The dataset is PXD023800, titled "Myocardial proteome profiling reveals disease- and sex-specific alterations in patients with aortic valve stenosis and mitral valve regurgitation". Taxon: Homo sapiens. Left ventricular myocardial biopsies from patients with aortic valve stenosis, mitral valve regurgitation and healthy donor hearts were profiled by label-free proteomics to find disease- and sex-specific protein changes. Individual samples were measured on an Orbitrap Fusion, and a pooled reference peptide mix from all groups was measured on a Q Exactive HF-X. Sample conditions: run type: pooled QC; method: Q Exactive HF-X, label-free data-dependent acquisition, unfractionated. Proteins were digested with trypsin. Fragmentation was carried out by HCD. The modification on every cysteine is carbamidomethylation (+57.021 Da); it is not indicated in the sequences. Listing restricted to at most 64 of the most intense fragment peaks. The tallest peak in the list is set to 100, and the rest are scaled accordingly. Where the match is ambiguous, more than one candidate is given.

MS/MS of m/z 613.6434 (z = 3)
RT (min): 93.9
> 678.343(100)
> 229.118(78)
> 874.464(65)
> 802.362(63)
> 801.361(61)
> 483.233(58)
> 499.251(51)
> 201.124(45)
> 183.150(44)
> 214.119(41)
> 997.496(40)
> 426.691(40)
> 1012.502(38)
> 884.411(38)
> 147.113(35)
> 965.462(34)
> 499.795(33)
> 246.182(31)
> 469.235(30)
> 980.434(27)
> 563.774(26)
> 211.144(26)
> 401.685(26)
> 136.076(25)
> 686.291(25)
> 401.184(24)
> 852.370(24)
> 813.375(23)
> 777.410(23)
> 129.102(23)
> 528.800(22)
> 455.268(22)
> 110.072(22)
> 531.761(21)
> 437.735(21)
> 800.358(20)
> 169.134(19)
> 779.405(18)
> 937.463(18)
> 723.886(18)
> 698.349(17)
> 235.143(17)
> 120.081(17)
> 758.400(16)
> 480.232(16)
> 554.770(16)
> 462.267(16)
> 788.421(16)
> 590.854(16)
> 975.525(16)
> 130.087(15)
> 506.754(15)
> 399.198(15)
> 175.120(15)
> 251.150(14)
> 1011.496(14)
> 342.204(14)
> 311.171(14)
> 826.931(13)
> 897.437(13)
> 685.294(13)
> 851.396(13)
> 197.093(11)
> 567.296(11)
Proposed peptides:
- DAHRPGW(diox)LPVSESVTR: highly likely, 85%
PTMs: dioxidation on W7 | Precursor error: +0.7 ppm | From protein: Titin (TTN, Q8WZ42) | Location: 30800-30815 | Species: Homo sapiens
Ions assigned: 175.120: y1; 462.267: y4; 678.343: y6; 777.410: y7; 874.464: y8; 437.735: y8++; 758.400: y13++; 826.931: y14++; 480.232: b4; 852.370: b7; 426.691: b7++; 965.462: b8; 483.233: b8++; 531.761: b9++; 937.463: a8; 110.072: imm. H